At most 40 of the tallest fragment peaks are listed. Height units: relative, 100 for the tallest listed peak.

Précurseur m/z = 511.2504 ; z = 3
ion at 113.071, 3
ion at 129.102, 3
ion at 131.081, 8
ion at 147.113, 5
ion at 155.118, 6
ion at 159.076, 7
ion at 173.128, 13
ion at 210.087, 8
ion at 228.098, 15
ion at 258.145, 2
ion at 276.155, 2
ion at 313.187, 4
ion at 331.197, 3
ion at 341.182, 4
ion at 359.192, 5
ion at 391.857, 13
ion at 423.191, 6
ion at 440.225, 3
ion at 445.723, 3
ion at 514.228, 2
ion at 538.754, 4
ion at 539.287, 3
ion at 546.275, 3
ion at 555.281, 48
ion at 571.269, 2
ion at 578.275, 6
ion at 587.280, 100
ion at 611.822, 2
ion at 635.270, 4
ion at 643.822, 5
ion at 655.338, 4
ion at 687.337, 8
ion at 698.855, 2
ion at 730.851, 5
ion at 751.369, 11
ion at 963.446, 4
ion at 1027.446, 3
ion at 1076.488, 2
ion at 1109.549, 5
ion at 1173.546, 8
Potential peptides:
1. ASSIPADRVPDM[+15.9949]EK, probability 0.99
Mods: oxidation on M12
Formula: C63H106N18O24S
Mass error: -3.5 ppm
Share of listed intensity explained: 79%
Measured neutral mass: 1530.729 Da
Peptide ends: one end was not made by the enzyme
Matched peaks: 147.113 (y1); 276.155 (y2); 423.191 (y3); 635.270 (y5); 445.723 (y7²⁺); 1076.488 (y9); 538.754 (y9²⁺); 1173.546 (y10); 587.280 (y10²⁺); 643.822 (y11²⁺); 687.337 (y12²⁺); 730.851 (y13²⁺); 159.076 (b2); 359.192 (b4); 1109.549 (b11); 555.281 (b11²⁺); 129.102 (y1-H2O); 258.145 (y2-H2O); 571.269 (y5-CH4SO); 578.275 (y10-H2O²⁺); 611.822 (y11-CH4SO²⁺); 655.338 (y12-CH4SO²⁺); 698.855 (y13-CH4SO²⁺); 228.098 (b3-H2O); 341.182 (b4-H2O); 546.275 (b11-H2O²⁺); 131.081 (a2); 331.197 (a4); 440.225 (int. PADR)

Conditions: This sample is of Arabidopsis thaliana origin. Conditions of this sample: genotype: DCS2 overexpression (YFP tag); treatment: immunoprecipitation bait DCS2 (YFP tag). Proteins were cut into peptides with trypsin. Fragmentation was carried out by HCD, with Orbitrap Fusion as the instrument.